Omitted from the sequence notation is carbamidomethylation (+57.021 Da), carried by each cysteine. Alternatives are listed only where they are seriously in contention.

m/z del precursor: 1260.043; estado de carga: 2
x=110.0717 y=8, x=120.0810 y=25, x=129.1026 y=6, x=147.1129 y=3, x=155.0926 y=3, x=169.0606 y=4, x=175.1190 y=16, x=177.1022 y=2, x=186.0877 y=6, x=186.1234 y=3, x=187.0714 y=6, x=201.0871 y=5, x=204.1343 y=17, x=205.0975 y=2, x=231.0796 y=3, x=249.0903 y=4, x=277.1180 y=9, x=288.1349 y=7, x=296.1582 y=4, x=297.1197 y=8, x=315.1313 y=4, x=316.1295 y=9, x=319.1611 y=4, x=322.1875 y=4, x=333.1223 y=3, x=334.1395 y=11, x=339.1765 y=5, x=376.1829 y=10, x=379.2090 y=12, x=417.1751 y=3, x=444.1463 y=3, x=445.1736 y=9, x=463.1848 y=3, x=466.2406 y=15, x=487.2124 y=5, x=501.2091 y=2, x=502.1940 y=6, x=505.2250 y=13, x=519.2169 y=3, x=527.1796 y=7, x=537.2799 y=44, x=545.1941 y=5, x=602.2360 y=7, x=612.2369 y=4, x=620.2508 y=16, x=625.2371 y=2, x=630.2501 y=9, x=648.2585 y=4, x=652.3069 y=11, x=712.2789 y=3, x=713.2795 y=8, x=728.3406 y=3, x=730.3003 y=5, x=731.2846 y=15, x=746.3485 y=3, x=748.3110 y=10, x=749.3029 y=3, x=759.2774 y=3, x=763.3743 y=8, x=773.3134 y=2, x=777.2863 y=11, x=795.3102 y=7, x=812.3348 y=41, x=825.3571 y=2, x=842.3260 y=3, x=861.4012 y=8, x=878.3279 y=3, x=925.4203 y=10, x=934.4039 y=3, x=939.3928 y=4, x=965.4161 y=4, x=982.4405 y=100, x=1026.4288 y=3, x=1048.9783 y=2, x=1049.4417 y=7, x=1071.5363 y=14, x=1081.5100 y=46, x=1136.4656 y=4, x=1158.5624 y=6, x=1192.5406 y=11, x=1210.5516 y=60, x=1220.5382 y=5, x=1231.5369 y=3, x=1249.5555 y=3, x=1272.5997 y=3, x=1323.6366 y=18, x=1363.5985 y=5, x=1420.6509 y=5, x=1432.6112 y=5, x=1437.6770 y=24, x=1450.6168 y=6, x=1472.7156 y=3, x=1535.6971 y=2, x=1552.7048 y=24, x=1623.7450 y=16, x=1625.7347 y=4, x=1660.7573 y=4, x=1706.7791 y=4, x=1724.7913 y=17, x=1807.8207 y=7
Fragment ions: y1+ at 175.1190 | y2+ at 322.1875 | y3+ at 379.2090 | y4+ at 466.2406 | y5+ at 537.2799 | y6+ at 652.3069 | y7+ at 812.3348 | y8+ at 925.4203 | y9+ at 982.4405 | y10+ at 1081.5100 | y11+ at 1210.5516 | y12+ at 1323.6366 | y13+ at 1437.6770 | y14+ at 1552.7048 | y15+ at 1623.7450 | y16+ at 1724.7913 | b2+ at 187.0714 | b3+ at 334.1395 | b4+ at 463.1848 | b6+ at 648.2585 | y9-NH3+ at 965.4161 | y11-H2O+ at 1192.5406 | y13-NH3+ at 1420.6509 | y16-H2O+ at 1706.7791 | y17-CH4SO+ at 1807.8207 | b2-H2O+ at 169.0606 | b3-H2O+ at 316.1295 | b4-H2O+ at 445.1736 | b5-H2O+ at 502.1940 | b6-H2O+ at 630.2501 | b7-H2O+ at 777.2863 | b8-H2O+ at 878.3279 | int. GF-CO at 177.1022 | int. GQ at 186.0877 | int. GF at 205.0975 | int. M(ox)T-H2O at 231.0796 | int. M(ox)T at 249.0903 | int. FE at 277.1180 | int. EGQ-H2O at 297.1197 | int. EGQ at 315.1313 | int. GQM(ox) at 333.1223 | imm(F) at 120.0810
Proposed peptide: EGFEGQM(ox)TADNIEVGICDASGFR [confident, 99%]
Mods: oxidation on M7
Molecular formula: C104H159N29O40S2
Monoisotopic mass: 2518.0741 Da
Explained intensity: 67%
Bond coverage: 20 of 22
Observed mass: 2518.071 Da
Residues whose order the peaks leave open: E1-G2, G5-Q6

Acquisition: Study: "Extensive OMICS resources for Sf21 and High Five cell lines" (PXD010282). Species in the dataset: Spodoptera frugiperda and Trichoplusia ni. Proteins were subjected to digestion with trypsin. Fragment m/z values are singly charged equivalents where a charge could be assigned, and as recorded otherwise.